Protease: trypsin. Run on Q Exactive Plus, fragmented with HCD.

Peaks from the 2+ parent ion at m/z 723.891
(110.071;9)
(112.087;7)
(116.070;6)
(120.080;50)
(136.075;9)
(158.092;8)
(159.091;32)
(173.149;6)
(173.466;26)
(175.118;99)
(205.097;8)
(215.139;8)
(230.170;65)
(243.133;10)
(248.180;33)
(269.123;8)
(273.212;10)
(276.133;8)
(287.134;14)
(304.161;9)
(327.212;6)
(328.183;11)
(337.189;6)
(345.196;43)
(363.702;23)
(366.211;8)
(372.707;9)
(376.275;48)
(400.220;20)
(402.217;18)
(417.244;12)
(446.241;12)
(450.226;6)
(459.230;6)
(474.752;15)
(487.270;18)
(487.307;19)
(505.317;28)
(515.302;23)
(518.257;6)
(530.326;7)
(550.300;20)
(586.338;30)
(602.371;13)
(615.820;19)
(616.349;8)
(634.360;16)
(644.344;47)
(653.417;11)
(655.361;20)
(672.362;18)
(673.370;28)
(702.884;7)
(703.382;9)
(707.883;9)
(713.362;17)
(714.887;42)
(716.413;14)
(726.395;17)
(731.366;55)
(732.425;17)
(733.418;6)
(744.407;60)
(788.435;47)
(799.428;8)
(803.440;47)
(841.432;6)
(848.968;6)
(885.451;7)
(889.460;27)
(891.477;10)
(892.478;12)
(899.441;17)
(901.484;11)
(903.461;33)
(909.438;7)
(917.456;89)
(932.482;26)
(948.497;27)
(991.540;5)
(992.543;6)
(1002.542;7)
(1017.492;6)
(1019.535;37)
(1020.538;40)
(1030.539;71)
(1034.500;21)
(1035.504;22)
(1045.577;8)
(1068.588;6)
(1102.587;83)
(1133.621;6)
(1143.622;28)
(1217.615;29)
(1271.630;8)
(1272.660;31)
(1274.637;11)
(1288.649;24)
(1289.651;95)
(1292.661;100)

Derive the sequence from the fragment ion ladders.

Charge 2+ and m/z 723.891 put the neutral mass of the precursor at 1445.767 Da.

Start at 19.018 (water plus a proton) and follow the y series from the C-terminus:
y1 175.118: +156.100 = R
y2 304.161: +129.043 = E
y3 417.244: +113.083 = L/I
y4 530.326: +113.082 = L/I
y5 716.413: +186.087 = W
y6 803.440: +87.027 = S
y7 932.482: +129.042 = E
y9 1102.587: +170.105 = a gap that may be A + V, or G + L/I (this step gives no order)
Beyond the last y ion, up to the whole peptide (MH+): 344.19 = D with the terminal +229.16

b series, read from the N-terminus, beginning at a proton (1.007):
b1 345.196: +344.189 = D with the terminal +229.16
b2 402.217: +57.021 = G
b3 515.302: +113.085 = L/I
b4 644.344: +129.042 = E
b6 917.456: +273.112 = a gap that may be C(+57.02) + L/I, or S + W (this step gives no order)
b7 1030.539: +113.083 = L/I
b8 1143.622: +113.083 = L/I
b9 1272.660: +129.038 = E
Spacing between the final b ion and MH+ minus water: 156.10 = R

(tmt)-DGIESWILER is the matched peptide, and its calculated mass is 1445.772 Da. Caveat: nothing in these steps tells L from I.

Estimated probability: 0.99
Fragment assignments: 175.118 -> y1; 917.456 -> b6; 1102.587 -> y9; 1030.539 -> b7; 230.170 -> intact tag; 803.440 -> y6; 644.344 -> b4; 345.196 -> b1; 714.887 -> parent-H2O^2; 159.091 -> imm W; 1272.660 -> b9; 1143.622 -> b8; 889.460 -> a6; 932.482 -> y7; 515.302 -> b3; 400.220 -> y3-NH3; 487.307 -> a3; 402.217 -> b2; 899.441 -> b6-H2O; 713.362 -> b5-H2O; 287.134 -> y2-NH3; 716.413 -> y5; 417.244 -> y3; 304.161 -> y2; 158.092 -> y1-NH3; 616.349 -> a4; 112.087 -> imm R-NH3; 530.326 -> y4; 1002.542 -> a7